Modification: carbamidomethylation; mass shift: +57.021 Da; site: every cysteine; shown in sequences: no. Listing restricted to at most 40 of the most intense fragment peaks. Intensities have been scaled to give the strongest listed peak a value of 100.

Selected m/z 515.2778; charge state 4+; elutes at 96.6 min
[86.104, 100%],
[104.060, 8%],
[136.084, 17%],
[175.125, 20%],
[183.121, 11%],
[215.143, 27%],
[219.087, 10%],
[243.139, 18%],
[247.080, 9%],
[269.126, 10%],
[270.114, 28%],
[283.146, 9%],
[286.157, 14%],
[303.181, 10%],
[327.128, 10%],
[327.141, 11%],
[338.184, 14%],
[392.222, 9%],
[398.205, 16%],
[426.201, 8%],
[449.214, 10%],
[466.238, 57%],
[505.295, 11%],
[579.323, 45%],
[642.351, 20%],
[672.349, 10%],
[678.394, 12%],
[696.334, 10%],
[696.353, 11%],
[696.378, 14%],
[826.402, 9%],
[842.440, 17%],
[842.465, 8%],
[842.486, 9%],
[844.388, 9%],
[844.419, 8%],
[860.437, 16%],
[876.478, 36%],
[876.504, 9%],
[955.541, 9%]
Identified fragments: [(175.13, "y1 +R"), (303.18, "y2 +Q"), (466.24, "y3 +Y"), (579.32, "y4 +I"), (678.39, "y5 +V"), (876.50, "y7 +PT"), (696.38, "y11^2+"), (860.44, "y15^2+"), (286.16, "y2-NH3"), (449.21, "y3-NH3"), (270.11, "int. PGD"), (327.13, "int. PGDG"), (426.20, "int. PGDGV")]
Call: GALPGDGVLMRDPTVIYQR, fairly high, 90%
Molecular formula: C90H148N26O27S
Theoretical neutral mass: 2057.0728 Da
Error: +4.5 ppm

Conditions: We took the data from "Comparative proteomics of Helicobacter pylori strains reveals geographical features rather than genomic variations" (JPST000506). Protein digestion was performed with trypsin.